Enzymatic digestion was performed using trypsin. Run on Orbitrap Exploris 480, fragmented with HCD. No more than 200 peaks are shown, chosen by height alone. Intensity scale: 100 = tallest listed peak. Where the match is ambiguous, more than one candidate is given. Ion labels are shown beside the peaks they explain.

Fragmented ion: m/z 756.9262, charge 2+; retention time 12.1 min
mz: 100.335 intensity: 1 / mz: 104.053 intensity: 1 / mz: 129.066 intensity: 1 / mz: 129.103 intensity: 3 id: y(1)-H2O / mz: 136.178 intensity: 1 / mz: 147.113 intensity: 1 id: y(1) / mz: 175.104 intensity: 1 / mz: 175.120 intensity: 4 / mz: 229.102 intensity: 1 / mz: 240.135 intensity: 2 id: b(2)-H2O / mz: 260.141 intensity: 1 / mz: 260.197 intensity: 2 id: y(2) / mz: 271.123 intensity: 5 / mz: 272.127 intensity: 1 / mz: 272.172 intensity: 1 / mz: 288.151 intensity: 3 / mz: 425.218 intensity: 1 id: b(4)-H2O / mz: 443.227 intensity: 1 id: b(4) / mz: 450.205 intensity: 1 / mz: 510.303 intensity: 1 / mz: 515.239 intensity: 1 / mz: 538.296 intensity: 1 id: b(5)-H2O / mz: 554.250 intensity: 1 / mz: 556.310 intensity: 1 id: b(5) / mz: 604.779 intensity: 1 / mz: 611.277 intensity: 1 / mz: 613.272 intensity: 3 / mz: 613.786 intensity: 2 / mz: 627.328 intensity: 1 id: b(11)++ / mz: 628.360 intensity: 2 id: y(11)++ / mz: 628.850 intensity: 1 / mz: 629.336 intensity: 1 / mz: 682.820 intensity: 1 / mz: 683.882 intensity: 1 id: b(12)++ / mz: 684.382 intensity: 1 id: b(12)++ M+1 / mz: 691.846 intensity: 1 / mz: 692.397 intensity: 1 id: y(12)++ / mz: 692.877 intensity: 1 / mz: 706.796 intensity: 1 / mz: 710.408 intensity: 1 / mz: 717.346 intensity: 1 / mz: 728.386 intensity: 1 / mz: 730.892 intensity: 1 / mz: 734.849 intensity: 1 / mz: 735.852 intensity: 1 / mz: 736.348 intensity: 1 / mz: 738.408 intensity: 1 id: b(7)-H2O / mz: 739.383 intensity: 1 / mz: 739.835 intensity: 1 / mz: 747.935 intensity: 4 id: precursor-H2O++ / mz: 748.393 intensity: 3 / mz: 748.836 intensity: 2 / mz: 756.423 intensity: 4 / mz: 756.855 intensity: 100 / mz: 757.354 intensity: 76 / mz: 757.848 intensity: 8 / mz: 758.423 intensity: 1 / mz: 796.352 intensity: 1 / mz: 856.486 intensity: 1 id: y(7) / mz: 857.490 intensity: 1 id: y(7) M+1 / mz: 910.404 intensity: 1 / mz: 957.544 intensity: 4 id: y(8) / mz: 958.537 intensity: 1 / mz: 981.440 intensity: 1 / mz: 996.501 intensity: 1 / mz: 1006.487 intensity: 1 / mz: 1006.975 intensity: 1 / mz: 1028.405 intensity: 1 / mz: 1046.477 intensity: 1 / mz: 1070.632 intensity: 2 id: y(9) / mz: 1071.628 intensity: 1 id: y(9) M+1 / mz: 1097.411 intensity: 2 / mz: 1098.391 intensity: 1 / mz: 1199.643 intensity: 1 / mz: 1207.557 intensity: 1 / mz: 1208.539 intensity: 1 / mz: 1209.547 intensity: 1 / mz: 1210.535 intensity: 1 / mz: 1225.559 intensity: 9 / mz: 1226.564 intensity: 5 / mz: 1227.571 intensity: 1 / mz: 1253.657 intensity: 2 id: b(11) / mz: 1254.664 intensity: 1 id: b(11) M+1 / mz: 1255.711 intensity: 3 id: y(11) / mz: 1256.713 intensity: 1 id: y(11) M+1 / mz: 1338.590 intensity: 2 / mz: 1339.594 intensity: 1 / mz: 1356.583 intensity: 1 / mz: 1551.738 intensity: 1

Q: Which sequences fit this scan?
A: EKGQLTVPREDLK, high, 99%
Likely co-fragmented peptide: MRPFANGQGSYER (2+, m/z 756.86): 175.120 [y(1)] | 288.151 [b(2)] | 611.277 [y(5)] | 910.404 [y(8)] | 981.440 [y(9)] | 1209.547 [b(11)] | 1225.559 [y(11)] | 1338.590 [b(12)]